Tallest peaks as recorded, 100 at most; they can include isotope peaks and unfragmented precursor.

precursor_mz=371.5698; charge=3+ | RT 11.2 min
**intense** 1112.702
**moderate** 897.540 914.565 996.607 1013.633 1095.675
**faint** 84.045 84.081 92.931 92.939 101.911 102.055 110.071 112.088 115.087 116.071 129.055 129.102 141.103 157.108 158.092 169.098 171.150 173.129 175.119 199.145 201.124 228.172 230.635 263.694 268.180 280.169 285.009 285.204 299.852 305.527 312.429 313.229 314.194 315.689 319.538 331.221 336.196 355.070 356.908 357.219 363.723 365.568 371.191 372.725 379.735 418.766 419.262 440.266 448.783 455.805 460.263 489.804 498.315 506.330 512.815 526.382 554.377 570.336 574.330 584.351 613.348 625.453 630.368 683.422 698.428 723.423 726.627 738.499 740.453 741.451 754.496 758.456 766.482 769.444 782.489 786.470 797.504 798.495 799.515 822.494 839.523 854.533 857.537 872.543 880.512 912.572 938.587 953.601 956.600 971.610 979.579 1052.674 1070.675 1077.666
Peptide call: VVKRAVERR 90%
Modifications: none
Molecular formula: C47H89N19O12
Theoretical neutral mass: 1111.6938 Da
Mass error: -5.6 ppm
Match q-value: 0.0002
Protein: Immunoglobulin mu Fc receptor (FCMR, O60667)
Protein's organism: Homo sapiens
Observed mass: 1111.688 Da
Ion assignments:
175.119	y(1) +R
331.221	y(2) +R
460.263	y(3) +E
230.635	y(3)^2
280.169	y(4)^2 +V
630.368	y(5) +A
315.689	y(5)^2
786.470	y(6) +R
914.565	y(7) +K
305.527	y(7)^3
1013.633	y(8) +V
199.145	b(2) +VV
554.377	b(5) +KRA
782.489	b(7) +VE
938.587	b(8) +R
157.108	y(1)-18
158.092	y(1)-17
314.194	y(2)-17
613.348	y(5)-17
769.444	y(6)-17
897.540	y(7)-17
448.783	y(7)-18^2
996.607	y(8)-17
498.315	y(8)-18^2
171.150	a(2)
526.382	a(5)
754.496	a(7)
365.568	prec-18^3
1112.702	prec
84.045	immonium E-18
84.081	immonium K-17
102.055	immonium E
112.088	immonium R-17

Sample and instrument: This one is from Homo sapiens. Sample details: extract: MHC class I immunoprecipitated peptides. Keep in mind that nobody digested this sample with a protease before measuring it. Instrument | orbitrap.